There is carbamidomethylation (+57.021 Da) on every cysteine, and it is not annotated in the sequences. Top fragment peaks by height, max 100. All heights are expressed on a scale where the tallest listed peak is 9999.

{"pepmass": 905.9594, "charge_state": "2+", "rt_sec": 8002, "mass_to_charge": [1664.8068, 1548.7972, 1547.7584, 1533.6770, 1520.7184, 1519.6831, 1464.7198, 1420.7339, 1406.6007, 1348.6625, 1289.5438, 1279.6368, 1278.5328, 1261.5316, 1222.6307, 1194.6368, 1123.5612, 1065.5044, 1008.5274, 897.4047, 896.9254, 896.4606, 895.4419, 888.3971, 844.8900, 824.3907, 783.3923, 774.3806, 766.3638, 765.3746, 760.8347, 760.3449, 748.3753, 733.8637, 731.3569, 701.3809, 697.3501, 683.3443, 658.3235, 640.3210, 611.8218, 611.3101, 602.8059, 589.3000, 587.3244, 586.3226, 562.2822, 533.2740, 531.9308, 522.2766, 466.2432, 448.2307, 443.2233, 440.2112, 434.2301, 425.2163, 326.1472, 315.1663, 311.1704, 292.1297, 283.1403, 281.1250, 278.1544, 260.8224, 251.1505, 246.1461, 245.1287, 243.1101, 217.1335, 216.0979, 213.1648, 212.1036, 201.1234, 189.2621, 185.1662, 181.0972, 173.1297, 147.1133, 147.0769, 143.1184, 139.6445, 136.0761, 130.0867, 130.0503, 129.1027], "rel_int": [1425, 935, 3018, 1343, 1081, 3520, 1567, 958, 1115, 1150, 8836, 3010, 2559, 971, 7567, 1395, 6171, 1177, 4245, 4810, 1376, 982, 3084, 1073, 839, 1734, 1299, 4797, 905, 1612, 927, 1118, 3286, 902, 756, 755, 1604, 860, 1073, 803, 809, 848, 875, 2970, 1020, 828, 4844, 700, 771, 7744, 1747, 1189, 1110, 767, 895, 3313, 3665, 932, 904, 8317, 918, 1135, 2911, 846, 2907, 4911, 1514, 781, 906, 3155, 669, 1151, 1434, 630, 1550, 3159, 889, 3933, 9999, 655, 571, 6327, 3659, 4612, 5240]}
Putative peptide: LHGGTPANFLDVGGGATVQ, probability 0.99
Intensity explained: 43%; Bond coverage: 12 of 18; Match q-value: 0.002; Protein match: Succinate--CoA ligase [ADP-forming] subunit beta, mitochondrial (Sucla2, Q9Z2I9); Measured neutral mass: 1809.904 Da
Peak identities: 130.0503 y1-NH3 | 147.0769 y1 | 216.0979 internal GGT | 243.1101 internal GGGA | 246.1461 y2 | 251.1505 b2 | 283.1403 internal PAN | 448.2307 b9++ | 466.2432 b5 | 562.2822 b11++ | 589.3000 y7 | 602.8059 b12-H2O++ | 611.8218 b12++ | 640.3210 b13++ | 658.3235 internal PANFLD | 697.3501 b15++ | 731.3569 b8-NH3 | 748.3753 b8 | 774.3806 b17-H2O++ | 783.3923 b17++ | 895.4419 b9 | 1008.5274 b10 | 1123.5612 b11 | 1194.6368 a12 | 1222.6307 b12 | 1279.6368 b13 | 1464.7198 b16 | 1547.7584 b17-H2O

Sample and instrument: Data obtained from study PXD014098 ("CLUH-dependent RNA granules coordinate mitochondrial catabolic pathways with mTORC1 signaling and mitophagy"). The biological material was derived from Mus musculus. Sample details: material: primary hepatocytes; genotype: liver-specific Cluh knockout. Digestion protease: trypsin. Measured on Q Exactive (HCD).